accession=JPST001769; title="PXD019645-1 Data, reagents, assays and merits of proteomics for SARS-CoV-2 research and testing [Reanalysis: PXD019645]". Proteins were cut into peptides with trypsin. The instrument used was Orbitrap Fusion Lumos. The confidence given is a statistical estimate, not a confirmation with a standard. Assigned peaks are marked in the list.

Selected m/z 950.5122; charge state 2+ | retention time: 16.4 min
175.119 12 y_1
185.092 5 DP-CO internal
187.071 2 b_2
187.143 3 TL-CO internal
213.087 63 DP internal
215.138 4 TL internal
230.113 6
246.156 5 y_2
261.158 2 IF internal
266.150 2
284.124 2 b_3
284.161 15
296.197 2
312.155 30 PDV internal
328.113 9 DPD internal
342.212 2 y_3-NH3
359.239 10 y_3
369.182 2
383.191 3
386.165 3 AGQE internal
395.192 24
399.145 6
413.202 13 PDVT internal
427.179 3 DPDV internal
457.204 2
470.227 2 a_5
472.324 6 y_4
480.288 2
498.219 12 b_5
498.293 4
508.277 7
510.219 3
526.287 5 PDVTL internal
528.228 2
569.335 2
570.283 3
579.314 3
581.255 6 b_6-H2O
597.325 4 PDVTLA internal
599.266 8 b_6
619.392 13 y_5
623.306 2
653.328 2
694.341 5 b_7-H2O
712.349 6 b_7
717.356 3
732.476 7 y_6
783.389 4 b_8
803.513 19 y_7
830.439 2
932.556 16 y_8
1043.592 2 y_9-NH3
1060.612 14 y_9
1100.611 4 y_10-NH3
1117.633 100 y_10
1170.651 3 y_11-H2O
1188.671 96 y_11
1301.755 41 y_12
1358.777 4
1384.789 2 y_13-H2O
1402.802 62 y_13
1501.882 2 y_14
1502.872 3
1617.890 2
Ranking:
* ADPDVTLAGQEAIFILAR (very strong)
Modifications: none; Molecular formula: C85H138N22O27; Monoisotopic mass: 1899.0102 Da; Observed mass: 1899.010 Da